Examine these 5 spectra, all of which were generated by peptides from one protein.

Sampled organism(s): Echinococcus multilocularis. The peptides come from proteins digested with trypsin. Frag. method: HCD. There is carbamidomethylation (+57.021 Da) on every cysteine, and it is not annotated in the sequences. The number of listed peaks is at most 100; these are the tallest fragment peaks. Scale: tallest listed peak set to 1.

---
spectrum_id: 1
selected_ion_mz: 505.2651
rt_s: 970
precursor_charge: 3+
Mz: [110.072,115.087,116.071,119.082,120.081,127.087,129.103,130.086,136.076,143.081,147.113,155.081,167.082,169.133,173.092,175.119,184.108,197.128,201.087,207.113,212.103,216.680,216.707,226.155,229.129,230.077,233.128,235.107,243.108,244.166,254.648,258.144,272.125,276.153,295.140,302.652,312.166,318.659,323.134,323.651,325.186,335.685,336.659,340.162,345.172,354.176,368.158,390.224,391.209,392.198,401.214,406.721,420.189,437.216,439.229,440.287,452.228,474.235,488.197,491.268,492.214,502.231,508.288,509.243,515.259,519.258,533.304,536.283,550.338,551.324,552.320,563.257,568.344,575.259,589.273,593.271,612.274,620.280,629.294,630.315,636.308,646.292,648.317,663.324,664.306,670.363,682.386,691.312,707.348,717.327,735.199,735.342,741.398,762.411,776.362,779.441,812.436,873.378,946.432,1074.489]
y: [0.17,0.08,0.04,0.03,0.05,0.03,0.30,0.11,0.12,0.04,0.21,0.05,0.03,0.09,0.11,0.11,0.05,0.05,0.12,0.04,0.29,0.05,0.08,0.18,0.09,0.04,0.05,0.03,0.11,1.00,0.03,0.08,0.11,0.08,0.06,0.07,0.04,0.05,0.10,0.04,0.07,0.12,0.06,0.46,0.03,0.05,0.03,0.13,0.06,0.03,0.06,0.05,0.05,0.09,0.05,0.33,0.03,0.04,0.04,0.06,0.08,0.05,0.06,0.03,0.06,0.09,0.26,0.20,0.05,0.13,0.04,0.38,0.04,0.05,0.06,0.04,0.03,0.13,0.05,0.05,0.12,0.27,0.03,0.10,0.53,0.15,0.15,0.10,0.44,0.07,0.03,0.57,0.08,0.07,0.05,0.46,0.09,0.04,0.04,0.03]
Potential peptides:
- AYRGDTAPNQPVPK (almost certain)
Explained peaks:
m/z 129.103: y1-H2O
m/z 130.086: y1-NH3
m/z 136.076: immonium Y
m/z 147.113: y1
m/z 155.081: internal TA-H2O
m/z 169.133: internal PV-CO
m/z 173.092: internal TA
m/z 184.108: internal PN-CO
m/z 197.128: internal PV
m/z 207.113: a2
m/z 212.103: internal PN
m/z 226.155: y2-H2O
m/z 235.107: b2
m/z 243.108: internal NQ
m/z 244.166: y2
m/z 323.651: b6-H2O 2+
m/z 325.186: internal QPV
m/z 340.162: internal PNQ
m/z 390.224: y7 2+
m/z 391.209: b3
m/z 437.216: internal PNQP
m/z 439.229: internal NQPV
m/z 440.287: y4
m/z 536.283: internal PNQPV
m/z 551.324: y5-NH3
m/z 563.257: b5
m/z 568.344: y5
m/z 636.308: a6
m/z 646.292: b6-H2O
m/z 664.306: b6
m/z 682.386: y6
m/z 707.348: a7
m/z 717.327: b7-H2O
m/z 735.342: b7
m/z 762.411: y7-NH3
m/z 779.441: y7
m/z 946.432: b9
m/z 1074.489: b10

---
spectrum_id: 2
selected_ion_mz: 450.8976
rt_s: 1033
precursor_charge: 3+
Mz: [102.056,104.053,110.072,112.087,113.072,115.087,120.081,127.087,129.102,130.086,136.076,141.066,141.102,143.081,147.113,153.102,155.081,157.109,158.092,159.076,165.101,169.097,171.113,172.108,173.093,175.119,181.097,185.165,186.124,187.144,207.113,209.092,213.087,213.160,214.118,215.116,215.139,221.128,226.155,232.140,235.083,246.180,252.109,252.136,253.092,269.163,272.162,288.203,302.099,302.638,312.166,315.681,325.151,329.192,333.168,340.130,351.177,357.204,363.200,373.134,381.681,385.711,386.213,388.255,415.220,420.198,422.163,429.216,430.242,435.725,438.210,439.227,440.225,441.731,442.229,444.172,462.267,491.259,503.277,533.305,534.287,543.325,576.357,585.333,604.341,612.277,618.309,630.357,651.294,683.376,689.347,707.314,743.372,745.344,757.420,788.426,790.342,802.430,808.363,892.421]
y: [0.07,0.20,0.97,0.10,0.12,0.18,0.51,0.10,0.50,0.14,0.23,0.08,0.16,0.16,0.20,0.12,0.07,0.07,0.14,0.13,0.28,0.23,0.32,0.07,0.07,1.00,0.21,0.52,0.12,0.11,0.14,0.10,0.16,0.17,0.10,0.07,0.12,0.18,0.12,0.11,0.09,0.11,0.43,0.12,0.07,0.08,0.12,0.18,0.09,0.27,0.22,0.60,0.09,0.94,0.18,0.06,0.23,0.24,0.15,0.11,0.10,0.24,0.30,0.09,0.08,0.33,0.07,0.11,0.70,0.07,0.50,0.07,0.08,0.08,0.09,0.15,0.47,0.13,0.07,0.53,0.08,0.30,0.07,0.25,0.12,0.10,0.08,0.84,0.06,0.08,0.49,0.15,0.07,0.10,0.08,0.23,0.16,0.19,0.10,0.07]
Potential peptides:
- HNVSPDGTLTPGR (almost certain)
Explained peaks:
m/z 110.072: immonium H
m/z 112.087: immonium R-NH3
m/z 157.109: y1-H2O
m/z 158.092: y1-NH3
m/z 165.101: y3 2+
m/z 175.119: y1
m/z 207.113: y4-NH3 2+
m/z 215.116: y2-NH3
m/z 232.140: y2
m/z 235.083: b2-NH3
m/z 252.109: b2
m/z 272.162: y5 2+
m/z 312.166: y3-NH3
m/z 329.192: y3
m/z 333.168: b3-H2O
m/z 351.177: b3
m/z 420.198: b4-H2O
m/z 430.242: y4
m/z 438.210: b4
m/z 543.325: y5
m/z 683.376: y7-H2O
m/z 707.314: b7
m/z 790.342: b8-H2O
m/z 808.363: b8
Probably mixed in: VLADDAAVK, charge 2, m/z 451.25; its peaks: y1 147.113, b2 213.160, y2 246.180, y4 388.255, y6 618.309, y7 689.347, y8 802.430

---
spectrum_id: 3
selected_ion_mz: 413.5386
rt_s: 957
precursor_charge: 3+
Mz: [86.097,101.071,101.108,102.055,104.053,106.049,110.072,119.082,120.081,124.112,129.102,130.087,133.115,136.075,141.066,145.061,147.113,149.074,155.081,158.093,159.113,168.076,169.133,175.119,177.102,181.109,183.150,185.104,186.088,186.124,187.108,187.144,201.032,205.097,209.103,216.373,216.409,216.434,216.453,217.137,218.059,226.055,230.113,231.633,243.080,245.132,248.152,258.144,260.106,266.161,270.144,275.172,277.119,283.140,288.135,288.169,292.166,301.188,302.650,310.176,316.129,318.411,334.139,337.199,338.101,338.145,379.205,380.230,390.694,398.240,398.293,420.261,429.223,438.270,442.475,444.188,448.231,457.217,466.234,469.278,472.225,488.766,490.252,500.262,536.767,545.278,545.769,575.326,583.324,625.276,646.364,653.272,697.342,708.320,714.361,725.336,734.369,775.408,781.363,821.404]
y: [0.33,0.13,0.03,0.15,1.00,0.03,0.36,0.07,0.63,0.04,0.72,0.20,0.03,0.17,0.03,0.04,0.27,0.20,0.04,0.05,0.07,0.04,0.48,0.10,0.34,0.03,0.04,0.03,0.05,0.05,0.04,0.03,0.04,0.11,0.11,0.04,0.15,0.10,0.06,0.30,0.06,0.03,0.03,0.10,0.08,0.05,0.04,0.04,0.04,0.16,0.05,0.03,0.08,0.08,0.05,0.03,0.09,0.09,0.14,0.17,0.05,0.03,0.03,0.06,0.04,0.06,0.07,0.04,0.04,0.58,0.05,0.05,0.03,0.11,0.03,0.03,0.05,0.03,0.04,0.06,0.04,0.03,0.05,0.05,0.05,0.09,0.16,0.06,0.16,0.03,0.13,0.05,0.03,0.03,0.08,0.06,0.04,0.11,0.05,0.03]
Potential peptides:
- MQGFEAHKYK (almost certain)
Explained peaks:
m/z 101.071: immonium Q
m/z 101.108: immonium K
m/z 102.055: immonium E
m/z 104.053: immonium M
m/z 110.072: immonium H
m/z 120.081: immonium F
m/z 129.102: y1-H2O
m/z 130.087: y1-NH3
m/z 136.075: immonium Y
m/z 147.113: y1
m/z 243.080: b2-NH3
m/z 260.106: b2
m/z 288.169: y4 2+
m/z 292.166: y2-H2O
m/z 310.176: y2
m/z 316.129: internal GFE-H2O
m/z 334.139: internal GFE
m/z 337.199: internal AHK
m/z 338.145: internal EAH
m/z 379.205: y6-H2O 2+
m/z 420.261: y3-H2O
m/z 429.223: internal HKY
m/z 438.270: y3
m/z 490.252: y8 2+
m/z 500.262: internal AHKY
m/z 545.278: y9-H2O 2+
m/z 545.769: y9-NH3 2+
m/z 575.326: y4
m/z 646.364: y5
m/z 775.408: y6
Probably mixed in: LMNAPPGK, charge 2, m/z 414.23; its peaks: b2 245.132, y3 301.188, y4 398.240, y5 469.278, y7 714.361

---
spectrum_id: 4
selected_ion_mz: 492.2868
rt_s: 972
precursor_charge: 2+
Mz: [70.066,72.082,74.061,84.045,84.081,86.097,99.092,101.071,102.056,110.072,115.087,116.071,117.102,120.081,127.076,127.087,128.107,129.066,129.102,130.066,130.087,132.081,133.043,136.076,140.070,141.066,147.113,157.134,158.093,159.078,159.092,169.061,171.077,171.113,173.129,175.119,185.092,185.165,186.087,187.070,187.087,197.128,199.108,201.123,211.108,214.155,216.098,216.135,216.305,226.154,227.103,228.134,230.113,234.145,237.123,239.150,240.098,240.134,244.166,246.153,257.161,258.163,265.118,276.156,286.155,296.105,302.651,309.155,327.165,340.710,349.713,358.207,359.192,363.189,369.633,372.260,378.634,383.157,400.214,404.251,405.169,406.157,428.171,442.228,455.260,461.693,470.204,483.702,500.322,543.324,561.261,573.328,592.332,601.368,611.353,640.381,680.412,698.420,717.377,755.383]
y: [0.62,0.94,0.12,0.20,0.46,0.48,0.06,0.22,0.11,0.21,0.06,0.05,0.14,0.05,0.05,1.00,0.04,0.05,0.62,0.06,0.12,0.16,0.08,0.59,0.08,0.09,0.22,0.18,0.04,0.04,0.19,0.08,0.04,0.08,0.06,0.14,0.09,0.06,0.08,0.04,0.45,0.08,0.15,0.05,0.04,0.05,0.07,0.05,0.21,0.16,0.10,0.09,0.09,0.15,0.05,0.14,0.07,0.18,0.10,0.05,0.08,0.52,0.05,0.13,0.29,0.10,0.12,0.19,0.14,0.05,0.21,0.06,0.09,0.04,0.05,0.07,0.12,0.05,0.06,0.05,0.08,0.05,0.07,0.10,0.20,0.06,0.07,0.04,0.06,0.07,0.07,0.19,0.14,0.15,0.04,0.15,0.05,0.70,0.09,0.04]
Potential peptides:
- VWPTQKPK (almost certain)
Explained peaks:
m/z 70.066: immonium P
m/z 72.082: immonium V
m/z 74.061: immonium T
m/z 84.045: immonium Q-NH3
m/z 84.081: immonium K-NH3
m/z 101.071: immonium Q
m/z 129.102: y1-H2O
m/z 130.087: y1-NH3
m/z 147.113: y1
m/z 159.092: immonium W
m/z 226.154: y2-H2O
m/z 244.166: y2
m/z 258.163: a2
m/z 286.155: b2
m/z 309.155: internal PTQ-H2O
m/z 327.165: internal PTQ
m/z 340.710: y6-H2O 2+
m/z 349.713: y6 2+
m/z 358.207: internal TQK
m/z 372.260: y3
m/z 455.260: internal PTQK
m/z 500.322: y4
m/z 601.368: y5
m/z 680.412: y6-H2O
m/z 698.420: y6

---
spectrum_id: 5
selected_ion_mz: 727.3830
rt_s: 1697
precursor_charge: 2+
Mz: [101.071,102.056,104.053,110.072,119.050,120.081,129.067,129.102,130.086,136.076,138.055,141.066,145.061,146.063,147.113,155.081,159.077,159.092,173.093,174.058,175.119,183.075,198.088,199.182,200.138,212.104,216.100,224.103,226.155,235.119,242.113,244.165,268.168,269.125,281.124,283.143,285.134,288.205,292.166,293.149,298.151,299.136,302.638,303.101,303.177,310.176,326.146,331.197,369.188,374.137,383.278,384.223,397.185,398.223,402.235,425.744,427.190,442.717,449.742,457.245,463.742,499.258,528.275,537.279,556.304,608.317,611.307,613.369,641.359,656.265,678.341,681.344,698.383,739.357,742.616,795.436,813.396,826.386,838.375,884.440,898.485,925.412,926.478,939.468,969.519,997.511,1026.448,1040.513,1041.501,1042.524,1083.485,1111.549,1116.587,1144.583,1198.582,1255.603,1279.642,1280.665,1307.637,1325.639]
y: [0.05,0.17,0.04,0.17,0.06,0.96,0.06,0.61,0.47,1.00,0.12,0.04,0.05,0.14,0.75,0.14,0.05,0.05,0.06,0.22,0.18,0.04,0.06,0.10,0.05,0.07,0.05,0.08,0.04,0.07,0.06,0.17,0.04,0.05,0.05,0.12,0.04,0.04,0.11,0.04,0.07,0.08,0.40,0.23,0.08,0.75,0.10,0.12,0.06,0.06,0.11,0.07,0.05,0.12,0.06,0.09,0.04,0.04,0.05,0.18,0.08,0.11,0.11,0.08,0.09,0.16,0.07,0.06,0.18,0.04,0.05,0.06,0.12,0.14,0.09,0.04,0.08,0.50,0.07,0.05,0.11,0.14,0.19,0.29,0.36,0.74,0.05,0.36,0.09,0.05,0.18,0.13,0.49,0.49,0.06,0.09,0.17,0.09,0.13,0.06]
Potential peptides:
- ILREEGPMAFYK (almost certain)
Explained peaks:
m/z 102.056: immonium E
m/z 104.053: immonium M
m/z 120.081: immonium F
m/z 129.102: y1-H2O
m/z 130.086: y1-NH3
m/z 136.076: immonium Y
m/z 147.113: y1
m/z 155.081: internal GP
m/z 199.182: a2
m/z 292.166: y2-H2O
m/z 293.149: y2-NH3
m/z 310.176: y2
m/z 383.278: b3
m/z 398.223: b7 2+
m/z 457.245: y3
m/z 463.742: b8 2+
m/z 499.258: b9 2+
m/z 528.275: internal LREE
m/z 613.369: a5
m/z 641.359: b5
m/z 698.383: b6
m/z 795.436: b7
m/z 813.396: y7
m/z 898.485: a8
m/z 925.412: y8-NH3
m/z 926.478: b8
m/z 969.519: a9
m/z 997.511: b9
m/z 1116.587: a10
m/z 1144.583: b10
m/z 1279.642: a11
m/z 1307.637: b11
Probably mixed in: AGAGSATLSMAYAGAR, charge 2, m/z 727.86; its peaks: b2 129.067, y1 175.119, y3 303.177, y5 537.279, y6 608.317, y7 739.357, y8 826.386, y9 939.468, y10 1040.513, y12 1198.582, y13 1255.603

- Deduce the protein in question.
  Citrate transport protein (EmuJ_000902600, A0A068YA31).

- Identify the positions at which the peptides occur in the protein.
  HNVSPDGTLTPGR (97-109), AYRGDTAPNQPVPK (197-210), MQGFEAHKYK (238-247), ILREEGPMAFYK (256-267), VWPTQKPK (297-304).

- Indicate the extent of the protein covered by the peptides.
  Of 305 residues, they cover 57 (19%).